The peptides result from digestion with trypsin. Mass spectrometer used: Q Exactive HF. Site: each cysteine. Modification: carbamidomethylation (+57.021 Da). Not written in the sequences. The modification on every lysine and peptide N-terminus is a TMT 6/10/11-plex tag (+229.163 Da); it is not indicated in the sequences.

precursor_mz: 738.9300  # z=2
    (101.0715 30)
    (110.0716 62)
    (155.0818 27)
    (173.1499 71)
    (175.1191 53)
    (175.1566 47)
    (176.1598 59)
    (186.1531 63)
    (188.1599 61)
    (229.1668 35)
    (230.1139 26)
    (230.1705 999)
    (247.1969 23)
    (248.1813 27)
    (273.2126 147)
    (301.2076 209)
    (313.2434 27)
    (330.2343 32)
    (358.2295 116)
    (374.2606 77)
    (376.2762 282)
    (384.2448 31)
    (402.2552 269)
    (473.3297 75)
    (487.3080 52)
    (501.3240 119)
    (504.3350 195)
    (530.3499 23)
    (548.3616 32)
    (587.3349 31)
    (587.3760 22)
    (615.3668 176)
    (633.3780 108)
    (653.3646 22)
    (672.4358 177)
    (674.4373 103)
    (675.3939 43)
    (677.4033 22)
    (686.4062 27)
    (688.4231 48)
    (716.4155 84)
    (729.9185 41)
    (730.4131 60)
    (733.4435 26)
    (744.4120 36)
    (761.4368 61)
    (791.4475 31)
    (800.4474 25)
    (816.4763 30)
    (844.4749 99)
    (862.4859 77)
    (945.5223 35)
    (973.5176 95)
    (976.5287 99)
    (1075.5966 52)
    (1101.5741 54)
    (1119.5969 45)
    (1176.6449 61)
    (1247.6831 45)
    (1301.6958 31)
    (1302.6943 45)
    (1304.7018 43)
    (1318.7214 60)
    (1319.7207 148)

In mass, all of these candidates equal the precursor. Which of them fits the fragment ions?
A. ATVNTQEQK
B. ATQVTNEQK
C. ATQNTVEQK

Answer A: ATVNTQEQK. A count of matched b and y ions gives 16 for A, 10 for B and 10 for C.

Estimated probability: 99%
Matched peaks: 230.17: whole tag | 376.28: y1 | 402.26: b2 | 301.21: b1 | 504.34: y2 | 615.37: b4 | 273.21: a1 | 501.32: b3 | 633.38: y3 | 844.47: b6 | 976.53: y6 | 973.52: b7 | 716.42: b5 | 374.26: a2 | 862.49: y5 | 473.33: a3 | 1176.64: y8 | 761.44: y4 | 730.41: prec-NH3 2+ | 1101.57: b8 | 487.31: y2-NH3 | 1075.60: y7 | 688.42: a5 | 729.92: prec-H2O 2+ | 744.41: y4-NH3 | 945.52: a7 | 384.24: b2-H2O | 101.07: imm. Q | 816.48: a6 | 230.11: int TQ | 587.38: a4